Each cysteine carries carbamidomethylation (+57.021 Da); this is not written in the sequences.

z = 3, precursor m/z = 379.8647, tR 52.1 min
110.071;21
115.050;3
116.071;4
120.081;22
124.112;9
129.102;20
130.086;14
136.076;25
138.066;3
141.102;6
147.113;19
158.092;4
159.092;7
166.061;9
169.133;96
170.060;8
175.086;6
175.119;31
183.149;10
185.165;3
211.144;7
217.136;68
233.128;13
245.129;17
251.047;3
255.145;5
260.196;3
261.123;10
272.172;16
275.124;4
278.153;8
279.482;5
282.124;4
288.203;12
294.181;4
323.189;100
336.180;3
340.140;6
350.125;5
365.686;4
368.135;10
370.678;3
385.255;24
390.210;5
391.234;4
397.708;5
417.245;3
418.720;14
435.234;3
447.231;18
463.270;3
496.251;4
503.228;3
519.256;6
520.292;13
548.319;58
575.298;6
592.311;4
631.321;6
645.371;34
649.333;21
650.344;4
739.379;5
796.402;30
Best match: LMPFEK(gg)MK
How sure: 0.99
Elemental formula: C51H84N12O13S2
Matched intensity: 30%
Bond coverage: 6 of 7
Species: Phaffia rhodozyma
Residues the ladder does not order: L1-M2
Assigned peaks: 147.113 (y1), 278.153 (y2), 520.292 (y3), 649.333 (y4), 796.402 (y5), 447.231 (y6 2+), 245.129 (b2), 129.102 (y1-H2O), 130.086 (y1-NH3), 261.123 (y2-NH3), 631.321 (y4-H2O), 217.136 (a2), 503.228 (internal EK(gg)M), 519.256 (internal FEK(gg)), 120.081 (immonium F)

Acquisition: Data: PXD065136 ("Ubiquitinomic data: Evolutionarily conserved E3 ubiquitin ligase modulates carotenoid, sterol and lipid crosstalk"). This one is from Phaffia rhodozyma. Sample conditions: strain: CBS 6938; material: cells; time: 12 h culture; extract: K-ε-GG ubiquitin remnant peptide enrichment. Protein cleavage by trypsin. The instrument was Q Exactive HF-X, and the fragmentation method was HCD.